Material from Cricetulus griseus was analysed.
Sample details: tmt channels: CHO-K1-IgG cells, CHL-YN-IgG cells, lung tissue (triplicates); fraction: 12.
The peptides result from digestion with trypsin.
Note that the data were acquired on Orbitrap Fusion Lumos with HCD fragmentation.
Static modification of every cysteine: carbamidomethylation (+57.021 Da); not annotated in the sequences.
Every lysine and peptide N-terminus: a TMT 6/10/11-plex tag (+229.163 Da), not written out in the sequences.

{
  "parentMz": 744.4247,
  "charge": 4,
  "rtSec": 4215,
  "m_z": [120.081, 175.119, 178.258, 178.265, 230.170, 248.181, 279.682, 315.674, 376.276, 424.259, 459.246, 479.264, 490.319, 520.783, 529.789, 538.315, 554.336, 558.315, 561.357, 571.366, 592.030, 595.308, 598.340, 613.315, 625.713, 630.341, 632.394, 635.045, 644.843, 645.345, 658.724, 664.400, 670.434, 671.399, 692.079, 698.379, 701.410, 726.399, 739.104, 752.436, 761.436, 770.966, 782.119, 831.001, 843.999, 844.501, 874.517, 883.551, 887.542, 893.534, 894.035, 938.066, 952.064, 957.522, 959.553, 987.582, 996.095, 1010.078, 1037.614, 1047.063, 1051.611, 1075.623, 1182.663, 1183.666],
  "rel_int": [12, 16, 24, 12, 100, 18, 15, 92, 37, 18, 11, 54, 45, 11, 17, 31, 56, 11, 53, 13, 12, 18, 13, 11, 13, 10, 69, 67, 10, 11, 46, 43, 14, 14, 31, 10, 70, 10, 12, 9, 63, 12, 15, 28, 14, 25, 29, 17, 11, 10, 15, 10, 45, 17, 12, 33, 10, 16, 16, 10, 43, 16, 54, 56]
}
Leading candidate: REDIVDTMVFKPSDVLLVHFR (0.90)
Modified residues: only the fixed ones
Formula: C130[13C]8H222N32[15N]2O36S
Precursor error: +6.1 ppm
Matched intensity: 37%
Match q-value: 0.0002
Neutral mass: 2973.670 Da
Peak identities: 230.170 [whole tag], 315.674 [b3^2], 1183.666 [y10 M+1], 479.264 [b6^2], 1182.663 [y10], 844.501 [y12^2 M+1], 595.308 [b8^2], 529.789 [b7^2], 957.522 [b6], 883.551 [y7], 175.119 [y1], 894.035 [y13^2 M+1], 671.399 [y5], 843.999 [y12^2], 598.340 [b11^3], 120.081 [imm F], 558.315 [y4], 613.315 [b3-17], 520.783 [b7-18^2], 645.345 [b9^2 M+1], 459.246 [y3], 726.399 [b4-17], 630.341 [b3], 644.843 [b9^2], 893.534 [y13^2]